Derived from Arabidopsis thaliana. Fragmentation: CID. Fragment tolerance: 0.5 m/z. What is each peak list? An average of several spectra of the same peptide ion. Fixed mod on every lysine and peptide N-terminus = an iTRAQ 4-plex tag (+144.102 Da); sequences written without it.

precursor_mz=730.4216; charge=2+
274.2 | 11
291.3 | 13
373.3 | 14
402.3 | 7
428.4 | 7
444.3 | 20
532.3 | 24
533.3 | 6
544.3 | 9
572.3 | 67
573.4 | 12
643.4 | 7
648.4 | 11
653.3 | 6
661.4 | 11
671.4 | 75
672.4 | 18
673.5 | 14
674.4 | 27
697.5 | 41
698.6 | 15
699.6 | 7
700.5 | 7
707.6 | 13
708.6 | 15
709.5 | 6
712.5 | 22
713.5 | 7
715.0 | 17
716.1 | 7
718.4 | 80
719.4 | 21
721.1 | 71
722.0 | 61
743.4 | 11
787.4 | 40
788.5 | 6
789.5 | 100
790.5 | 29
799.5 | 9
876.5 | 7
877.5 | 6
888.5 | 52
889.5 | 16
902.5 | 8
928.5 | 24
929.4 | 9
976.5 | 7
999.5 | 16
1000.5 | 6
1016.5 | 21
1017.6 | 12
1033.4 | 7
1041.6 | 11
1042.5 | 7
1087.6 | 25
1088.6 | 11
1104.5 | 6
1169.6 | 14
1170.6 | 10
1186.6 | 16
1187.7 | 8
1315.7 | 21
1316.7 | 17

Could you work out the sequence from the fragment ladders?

The 2+ precursor at m/z 730.4216 corresponds to a neutral mass of 1458.829 Da.

y series, C-terminal residue first, counted from water plus a proton (19.018):
y1 291.3: +272.3 = K(+144.10)
y3 532.3: +241.0 = tentatively L/I + Q, order unknown
y4 661.4: +129.1 = E
y5 718.4: +57.0 = G
y6 789.5: +71.1 = A
y7 888.5: +99.0 = V
y8 1016.5: +128.0 = Q
y9 1087.6: +71.1 = A
y10 1186.6: +99.0 = V
The gap from the last y ion to the whole peptide (MH+) is 273.2, which corresponds to E with the terminal +144.10

Starting from a proton (1.007), the b series reads from the N-terminus:
b1 274.2: +273.2 = E with the terminal +144.10
b2 373.3: +99.1 = V
b3 444.3: +71.0 = A
b4 572.3: +128.0 = Q
b5 671.4: +99.1 = V
b ion 799.5: +128.1 = tentatively Q, or A + G, order unknown
b ion 928.5: +129.0 = E
b ion 1041.6: +113.1 = L/I
b ion 1169.6: +128.0 = Q
Between the last b ion and the whole peptide (MH+ - H2O): 272.2 = K(+144.10)

Record: peptide EVAQVAGELQK, matched; mass 1458.829 Da, calculated. The steps do not tell L from I, so the letters chosen there are not shown by the ladders.

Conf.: almost certain
Fragment assignments: 274.2 = b1; 291.3 = y1; 373.3 = b2; 402.3 = y2-NH3; 444.3 = b3; 532.3 = y3; 533.3 = y3 M+1; 544.3 = a4 or y9++; 572.3 = b4; 573.4 = b4 M+1; 653.3 = b5-H2O; 661.4 = y4; 671.4 = b5; 672.4 = b5 M+1; 718.4 = y5; 719.4 = y5 M+1; 721.1 = prec-H2O++; 789.5 = y6; 790.5 = y6 M+1; 799.5 = b7; 888.5 = y7; 889.5 = y7 M+1; 928.5 = b8; 929.4 = b8 M+1; 999.5 = y8-NH3; 1000.5 = y8-NH3 M+1; 1016.5 = y8; 1017.6 = y8 M+1; 1041.6 = b9; 1042.5 = b9 M+1; 1087.6 = y9; 1088.6 = y9 M+1; 1169.6 = b10; 1170.6 = b10 M+1; 1186.6 = y10; 1187.7 = y10 M+1